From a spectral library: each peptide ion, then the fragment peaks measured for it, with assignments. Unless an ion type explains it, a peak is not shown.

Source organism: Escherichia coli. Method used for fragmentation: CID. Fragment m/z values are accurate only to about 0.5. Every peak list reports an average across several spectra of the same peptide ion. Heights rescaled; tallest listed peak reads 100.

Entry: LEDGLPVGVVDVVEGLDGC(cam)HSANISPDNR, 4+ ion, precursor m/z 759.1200
289.20 10 y2
501.20 49 y4
502.20 10 y4 isotope
528.10 32 b5
588.20 100 y5
589.20 23 y5 isotope
664.40 34 y12^2+
701.40 14 y6
711.40 10 b14^2+
718.80 11 y20^3+
721.90 36 y13^2+
724.30 10 b7
778.30 15 y14^2+
807.00 90 y15^2+
836.30 78 y24^3+
845.20 58 b17-18^2+
862.50 15 b9-18 or y16-18^2+
871.40 33 y16^2+
880.40 19 b9
921.00 25 y17^2+
931.20 13 y27^3+
970.60 12 y18^2+
1110.00 14 b22^2+
1167.30 32 b23^2+
1223.50 13 b24^2+
Match confidence: 0.99

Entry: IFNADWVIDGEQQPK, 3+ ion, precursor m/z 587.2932
244.20 12 y2
372.30 9 y3
375.30 8 b3
401.20 23 y7^2+
423.70 15 b7^2+
457.80 40 y8^2+
480.40 21 b8^2+
500.30 22 y4
507.20 12 y9^2+
561.30 15 b5
600.30 9 y10^2+
629.40 19 y5
686.40 57 y6
687.50 19 y6 isotope
747.30 38 b6
748.40 13 b6 isotope
759.10 24 b13^2+
801.40 77 y7
802.50 27 y7 isotope
846.40 100 b7
847.40 37 b7 isotope
959.60 19 b8
960.50 10 b8 isotope
Match confidence: 0.99

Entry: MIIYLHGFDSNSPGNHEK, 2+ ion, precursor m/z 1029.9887
521.00 15 b4
634.10 12 b5
664.20 26 y6-17
681.20 54 y6
768.20 16 y7
770.00 10 y14^2+
771.40 65 b6
772.30 22 b6 isotope
828.30 17 b7
851.50 34 y15^2+
951.20 12 y9-18
952.20 39 y9-17
953.20 16 y9-17 isotope
957.00 77 b17^2+
969.30 96 y9
970.30 33 y9 isotope
975.30 23 b8
976.40 13 b8 isotope
1067.20 13 y10-17
1084.30 26 y10
1085.30 10 y10 isotope
1090.30 86 b9
1091.30 39 b9 isotope
1231.40 21 y11
1271.40 42 y12-17
1272.30 18 y12-17 isotope
1288.20 100 y12
1291.30 16 b11
1292.50 14 b11 isotope
1378.30 37 b12
1379.30 25 b12 isotope
1425.30 74 y13
1426.50 46 y13 isotope
1538.30 12 y14
1539.30 11 y14 isotope
Match confidence: 0.99

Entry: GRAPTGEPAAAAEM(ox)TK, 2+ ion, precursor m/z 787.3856
669.30 100 b7
670.30 32 b7 isotope
905.50 44 y9
906.50 19 y9 isotope
908.50 31 b10
909.50 13 b10 isotope
979.50 41 b11
980.50 19 b11 isotope
1050.50 38 b12
1051.50 16 b12 isotope
1179.50 56 b13
1180.50 28 b13 isotope
Match confidence: 0.99

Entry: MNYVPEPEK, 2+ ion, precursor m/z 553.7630
246.20 9 b2
373.30 8 y3
409.20 21 b3
410.20 4 b3 isotope
480.30 9 a4
488.40 4 y8^2+
490.30 4 b4-18
491.40 9 b4-17
508.20 17 b4
509.40 6 b4 isotope
599.30 100 y5
600.30 21 y5 isotope
698.30 30 y6
699.30 8 y6 isotope
734.50 3 b6
861.50 30 y7
862.50 12 y7 isotope
975.60 6 y8
976.50 3 y8 isotope
Match confidence: 0.99

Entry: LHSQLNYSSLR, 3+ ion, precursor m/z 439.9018
251.30 8 b2
288.20 8 y2
290.40 5 b5^2+
313.40 13 y5^2+
347.50 26 b6^2+
370.30 11 y6^2+
375.30 68 y3
376.30 9 y3 isotope
462.30 100 y4
466.30 18 b4
472.40 17 b8^2+
579.30 18 b5
580.30 8 b5 isotope
625.30 66 y5
626.40 15 y5 isotope
693.50 22 b6
694.40 7 b6 isotope
739.50 9 y6
Match confidence: 0.99